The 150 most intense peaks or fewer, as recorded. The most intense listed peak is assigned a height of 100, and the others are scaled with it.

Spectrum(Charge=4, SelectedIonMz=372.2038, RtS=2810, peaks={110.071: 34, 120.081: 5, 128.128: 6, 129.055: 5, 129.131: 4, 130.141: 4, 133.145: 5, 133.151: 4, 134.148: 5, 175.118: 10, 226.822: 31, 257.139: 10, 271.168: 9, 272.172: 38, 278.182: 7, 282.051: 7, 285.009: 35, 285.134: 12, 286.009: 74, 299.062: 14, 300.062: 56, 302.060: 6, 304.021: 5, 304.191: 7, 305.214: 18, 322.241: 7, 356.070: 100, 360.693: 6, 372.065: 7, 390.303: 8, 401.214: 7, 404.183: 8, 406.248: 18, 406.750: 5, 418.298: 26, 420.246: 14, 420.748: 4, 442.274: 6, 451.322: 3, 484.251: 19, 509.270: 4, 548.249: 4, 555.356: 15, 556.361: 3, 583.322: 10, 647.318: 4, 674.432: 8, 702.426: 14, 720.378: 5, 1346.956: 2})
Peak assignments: {"272.17": "y2", "110.07": "imm. H", "418.30": "b1", "484.25": "y4-64", "305.21": "intact tag", "555.36": "b2", "420.25": "b4^2+", "702.43": "b3", "175.12": "y1", "583.32": "y5-64", "390.30": "a1", "674.43": "a3", "278.18": "b2^2+", "401.21": "y3", "128.13": "reporter", "133.15": "reporter", "120.08": "imm. F", "134.15": "reporter", "720.38": "y6-64", "129.13": "reporter", "133.15": "reporter", "548.25": "y4", "130.14": "reporter", "647.32": "y5", "420.75": "b4^2+ M+1", "556.36": "b2 M+1"}
Best hit: [TMTpro]-IHFHVM[Oxidation]EPR (confidence 0.99)
Formula: C61[13C]7H105N17[15N]2O16S
Calculated monoisotopic mass: 1484.7883 Da
Matched intensity: 39%
Backbone bonds with an ion: 8 of 8
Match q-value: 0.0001
Protein: Metallo-beta-lactamase superfamily protein (Bd3353, Q6MI25)
Residues: 164-172
Organism: Bdellovibrio bacteriovorus
Neutral mass: 1484.786 Da
Residues whose order the peaks leave open: none

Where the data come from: Organism(s): Bdellovibrio bacteriovorus HD100. Experimental condition: strain: HD100 and K-12 MG1655; material: cell pellet; genotype: wild type; medium: Ca/HEPES buffer. Enzyme used for proteolysis: trypsin. What were the spectra measured on? Orbitrap Fusion Lumos.